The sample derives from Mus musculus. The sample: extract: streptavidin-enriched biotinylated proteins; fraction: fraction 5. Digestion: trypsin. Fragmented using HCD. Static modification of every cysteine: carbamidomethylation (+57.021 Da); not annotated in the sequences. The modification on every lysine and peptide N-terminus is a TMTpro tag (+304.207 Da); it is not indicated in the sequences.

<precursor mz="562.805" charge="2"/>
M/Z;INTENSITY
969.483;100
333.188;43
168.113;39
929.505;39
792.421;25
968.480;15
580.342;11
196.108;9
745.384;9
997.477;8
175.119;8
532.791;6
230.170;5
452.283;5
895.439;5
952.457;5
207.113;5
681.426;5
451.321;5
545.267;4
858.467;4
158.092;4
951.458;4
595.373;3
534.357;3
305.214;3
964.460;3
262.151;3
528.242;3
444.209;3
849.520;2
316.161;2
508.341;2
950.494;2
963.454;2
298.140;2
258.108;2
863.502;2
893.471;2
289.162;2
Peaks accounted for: [(175.119, "y_1"), (333.188, "y_3"), (545.267, "y_5"), (452.283, "b_1"), (580.342, "b_2"), (792.421, "b_4"), (893.471, "b_5"), (950.494, "b_6"), (158.092, "y_1-NH3"), (316.161, "y_3-NH3"), (528.242, "y_5-NH3"), (305.214, "tag ion")]
Potential peptides:
1. FQPDTGR (0.95)
Modified residues: only the fixed ones
Elemental formula: C43[13C]7H78N12[15N]2O15
Matched intensity: 28%
Bonds covered: 5 of 6
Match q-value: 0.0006
Residues whose order the peaks leave open: P3-D4